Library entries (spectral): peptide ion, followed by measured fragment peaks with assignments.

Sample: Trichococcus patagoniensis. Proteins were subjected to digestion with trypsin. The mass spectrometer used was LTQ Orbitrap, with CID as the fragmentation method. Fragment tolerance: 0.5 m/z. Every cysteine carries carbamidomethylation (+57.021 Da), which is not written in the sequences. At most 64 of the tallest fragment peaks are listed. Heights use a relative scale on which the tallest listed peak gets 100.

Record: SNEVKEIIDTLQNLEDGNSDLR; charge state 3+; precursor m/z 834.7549
288.3	26	y2
507.3	24	?
567.8	20	?
613.0	59	?
661.4	23	y6
671.6	20	?
686.9	24	?
690.5	18	?
734.3	18	b13-NH3++ or b13-H2O++
743.2	58	b13++
747.0	42	?
752.3	45	?
773.1	18	?
776.3	53	y7
777.3	29	y7 13C
785.5	85	?
790.7	44	?
799.3	100	b14++
800.1	30	?
802.7	38	?
810.9	35	?
814.0	24	?
819.7	47	?
822.6	93	?
823.5	58	?
855.4	36	?
864.0	22	b15++
865.2	37	?
868.2	18	?
871.3	18	?
889.7	17	?
905.2	62	y8
912.8	68	?
914.7	39	?
945.7	25	?
950.2	21	b17++
971.1	31	?
1006.8	48	b18++
1008.2	52	?
1010.1	63	?
1029.1	17	?
1041.7	36	?
1050.3	26	b19++
1051.7	27	?
1063.5	18	?
1072.7	46	?
1082.3	21	?
1107.6	47	?
1108.3	67	b20++
1112.5	30	b10-NH3
1114.5	19	y10-H2O
1129.2	22	?
1132.2	17	y10
1137.9	35	?
1151.0	29	y20++
1155.4	35	?
1156.5	38	?
1164.3	20	b21++
1180.8	31	?
1225.2	21	?
1242.5	34	b11
1243.4	62	?
1257.3	46	?
1260.5	68	y11
Probability correct: 0.99

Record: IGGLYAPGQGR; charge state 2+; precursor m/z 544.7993
200.2	3	a3
227.3	1	?
228.2	4	b3
232.2	1	?
313.0	7	?
340.7	3	?
374.6	1	?
390.9	5	?
397.1	1	?
401.3	1	?
404.8	1	?
412.1	2	?
417.5	3	?
428.9	2	?
431.1	2	?
459.0	2	?
462.0	8	?
476.1	5	?
477.8	21	?
480.2	1	?
485.1	2	?
488.0	1	?
490.7	1	?
501.4	3	?
503.3	2	?
504.0	19	b5
514.3	39	y5
526.1	6	?
527.1	3	?
528.2	1	?
529.8	4	?
530.7	1	?
532.2	3	?
533.2	1	?
535.8	5	precursor-H2O++
547.1	5	?
557.3	3	b6-H2O
566.7	3	?
567.5	1	?
568.3	2	?
575.0	26	?
585.3	29	y6
586.3	1	y6 13C
617.7	4	?
648.1	4	?
649.1	7	?
666.9	3	?
672.0	2	?
685.7	2	?
706.8	3	?
715.2	10	?
715.9	100	?
717.0	7	?
742.2	2	?
742.9	2	?
748.3	32	y7
751.2	34	?
751.9	20	?
752.9	2	?
756.2	2	?
797.1	1	?
853.5	1	?
857.1	2	?
918.0	1	?
Probability correct: 0.99